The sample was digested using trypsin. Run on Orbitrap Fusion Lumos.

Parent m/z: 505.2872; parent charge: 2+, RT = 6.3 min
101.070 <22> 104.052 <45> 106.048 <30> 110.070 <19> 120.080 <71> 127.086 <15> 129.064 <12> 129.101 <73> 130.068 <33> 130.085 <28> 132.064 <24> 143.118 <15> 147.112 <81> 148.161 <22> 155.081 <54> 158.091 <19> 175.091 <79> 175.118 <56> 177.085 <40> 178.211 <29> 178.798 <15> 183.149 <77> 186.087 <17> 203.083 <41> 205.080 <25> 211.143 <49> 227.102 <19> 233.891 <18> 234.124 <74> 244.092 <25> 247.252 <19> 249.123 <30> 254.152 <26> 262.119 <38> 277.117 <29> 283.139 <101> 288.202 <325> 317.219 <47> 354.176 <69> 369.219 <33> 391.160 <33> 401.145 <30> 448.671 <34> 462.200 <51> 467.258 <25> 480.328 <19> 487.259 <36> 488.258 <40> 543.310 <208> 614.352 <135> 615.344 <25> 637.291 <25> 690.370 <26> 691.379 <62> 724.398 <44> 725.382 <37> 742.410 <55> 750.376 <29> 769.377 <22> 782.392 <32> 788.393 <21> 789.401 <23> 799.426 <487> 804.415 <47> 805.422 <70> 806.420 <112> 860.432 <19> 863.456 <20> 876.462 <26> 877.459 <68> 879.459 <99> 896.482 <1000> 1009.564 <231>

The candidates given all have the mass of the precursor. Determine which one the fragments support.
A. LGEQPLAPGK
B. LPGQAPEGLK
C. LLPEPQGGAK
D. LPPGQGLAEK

Answer: B

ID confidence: confident, 99%
Identified fragments: y9 (896.482); y8 (799.426); prec (1009.564); y5 (543.310); y6 (614.352); internal PGQ (283.139); y9-NH3 (879.459); y1 (147.112); a2 (183.149); y1-H2O (129.101); internal PGQA (354.176); y7 (742.410); internal PG (155.081); b2 (211.143); y3 (317.219); y7-H2O (724.398); y7-NH3 (725.382); y8-NH3 (782.392); b8 (750.376); y1-NH3 (130.085); b5 (467.258); imm(Q) (101.070); b9 (863.456); internal GQ-CO (158.091); internal PE (227.102); internal GQ (186.087); internal PG-CO (127.086)